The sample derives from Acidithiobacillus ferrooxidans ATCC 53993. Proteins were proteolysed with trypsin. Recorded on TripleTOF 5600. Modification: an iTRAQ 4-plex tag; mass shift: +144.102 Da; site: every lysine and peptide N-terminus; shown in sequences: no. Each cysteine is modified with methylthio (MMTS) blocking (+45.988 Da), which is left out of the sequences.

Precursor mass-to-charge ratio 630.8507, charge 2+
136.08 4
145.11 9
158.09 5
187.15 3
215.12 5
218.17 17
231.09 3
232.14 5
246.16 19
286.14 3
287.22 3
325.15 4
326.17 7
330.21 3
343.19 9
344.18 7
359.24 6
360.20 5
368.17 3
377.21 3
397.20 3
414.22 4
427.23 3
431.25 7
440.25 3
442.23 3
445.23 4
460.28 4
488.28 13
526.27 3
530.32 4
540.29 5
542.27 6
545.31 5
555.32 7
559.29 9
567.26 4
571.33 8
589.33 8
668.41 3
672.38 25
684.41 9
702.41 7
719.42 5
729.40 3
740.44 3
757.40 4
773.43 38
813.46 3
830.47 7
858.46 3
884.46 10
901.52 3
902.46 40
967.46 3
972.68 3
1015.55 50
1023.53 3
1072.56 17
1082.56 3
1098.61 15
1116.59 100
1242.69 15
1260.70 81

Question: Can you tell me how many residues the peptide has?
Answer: Residue count: 10.

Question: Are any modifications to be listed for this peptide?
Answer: Nope.

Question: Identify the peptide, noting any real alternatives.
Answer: TLETLQAQGR [0.99]

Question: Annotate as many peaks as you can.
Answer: 232.14 = y2+, 360.20 = y3+, 559.29 = y5+, 672.38 = y6+, 773.43 = y7+, 902.46 = y8+, 1015.55 = y9+, 246.16 = b1+, 359.24 = b2+, 488.28 = b3+, 589.33 = b4+, 702.41 = b5+, 830.47 = b6+, 901.52 = b7+, 158.09 = y1-NH3+, 414.22 = y4-NH3+, 542.27 = y5-NH3+, 884.46 = y8-H2O+, 571.33 = b4-H2O+, 684.41 = b5-H2O+, 813.46 = b6-NH3+, 218.17 = a1+, 460.28 = a3+, 1260.70 = p+

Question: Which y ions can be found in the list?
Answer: y2, y3, y5, y6, y7, y8 and y9.

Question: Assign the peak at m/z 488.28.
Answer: The signal at m/z 488.28 corresponds to b3+, namely the first 3 residues (TLE), charge 1+.

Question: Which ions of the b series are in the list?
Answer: b1, b2, b3, b4, b5, b6 and b7.

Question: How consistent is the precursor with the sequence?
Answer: The expected m/z is 630.8551, making the error -6.9 ppm.